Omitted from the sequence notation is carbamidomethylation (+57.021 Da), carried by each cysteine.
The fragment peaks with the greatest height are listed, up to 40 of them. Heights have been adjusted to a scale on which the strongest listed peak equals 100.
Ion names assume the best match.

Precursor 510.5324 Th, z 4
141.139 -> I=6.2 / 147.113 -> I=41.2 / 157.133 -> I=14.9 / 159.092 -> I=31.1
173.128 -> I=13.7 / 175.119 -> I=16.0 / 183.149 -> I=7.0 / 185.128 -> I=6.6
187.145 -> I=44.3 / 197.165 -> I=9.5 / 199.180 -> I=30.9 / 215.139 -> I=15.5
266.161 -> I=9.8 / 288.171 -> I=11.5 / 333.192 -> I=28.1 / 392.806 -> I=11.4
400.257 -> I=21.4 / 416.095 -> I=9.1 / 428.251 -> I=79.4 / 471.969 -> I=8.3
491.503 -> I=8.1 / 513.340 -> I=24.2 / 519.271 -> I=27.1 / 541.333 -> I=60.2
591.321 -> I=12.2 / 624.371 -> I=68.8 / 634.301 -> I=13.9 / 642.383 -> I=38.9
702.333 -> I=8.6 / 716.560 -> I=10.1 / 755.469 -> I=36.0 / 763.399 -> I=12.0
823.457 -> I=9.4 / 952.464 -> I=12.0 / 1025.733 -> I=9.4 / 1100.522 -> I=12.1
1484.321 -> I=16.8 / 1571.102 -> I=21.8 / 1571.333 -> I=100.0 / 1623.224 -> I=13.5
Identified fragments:
ion	m/z
y1+	147.113
int. LA-CO	157.133
imm W	159.092
int. LA	185.128
int. LT-CO	187.145
int. LT	215.139
int. HK	266.161
y2+	333.192
a4+	400.257
b4+	428.251
a5+	513.340
y3+	519.271
b5+	541.333
b6-H2O+	624.371
y4+	634.301
b6+	642.383
b7+	755.469
y8+	1100.522
Assignment: KGEILTLLASNHKDWWK, confident
Mods: none | Molecular formula: C95H147N25O25 | Mass error: +0.2 ppm | Intensity explained: 62% | Cleavages seen: 9 of 16 | Species: Schistosoma mansoni | Neutral mass: 2038.100 Da

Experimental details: Source species: Schistosoma mansoni. Conditions of this sample: material: esophageal fragment; time: adult, 45 days after mouse infection. The enzyme used for digestion was trypsin.